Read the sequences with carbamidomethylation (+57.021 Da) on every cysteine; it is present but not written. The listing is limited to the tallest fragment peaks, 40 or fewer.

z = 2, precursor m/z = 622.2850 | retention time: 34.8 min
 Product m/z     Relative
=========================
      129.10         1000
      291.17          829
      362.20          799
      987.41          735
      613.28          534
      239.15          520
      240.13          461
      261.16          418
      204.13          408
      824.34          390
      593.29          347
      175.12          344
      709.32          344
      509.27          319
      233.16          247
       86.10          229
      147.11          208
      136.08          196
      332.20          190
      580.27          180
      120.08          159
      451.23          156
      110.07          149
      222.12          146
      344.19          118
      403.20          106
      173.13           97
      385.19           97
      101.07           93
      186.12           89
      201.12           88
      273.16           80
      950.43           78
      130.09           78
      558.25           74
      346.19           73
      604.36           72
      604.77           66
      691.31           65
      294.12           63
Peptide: QKYDEEFER
How sure: near certain
Precursor mass error: +3.0 ppm; Bonds covered: 7 of 8; Organism: Caenorhabditis elegans; Observed mass: 1242.555 Da; Stretches of unproven order: F7-E8
Peak labels:
* 101.07 = a1
* 120.08 = imm(F)
* 136.08 = imm(Y)
* 175.12 = y1
* 239.15 = b2-H2O
* 240.13 = b2-NH3
* 403.20 = b3-NH3
* 451.23 = y3
* 558.25 = y8^2
* 580.27 = y4
* 613.28 = parent-H2O^2
* 691.31 = y5-H2O
* 709.32 = y5
* 824.34 = y6
* 987.41 = y7

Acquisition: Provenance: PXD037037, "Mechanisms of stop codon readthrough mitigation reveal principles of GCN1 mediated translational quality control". Species listed for the study: Caenorhabditis elegans and Homo sapiens. Enzyme used for proteolysis: trypsin. Instrument used: Q Exactive HF. Fragmentation used: HCD.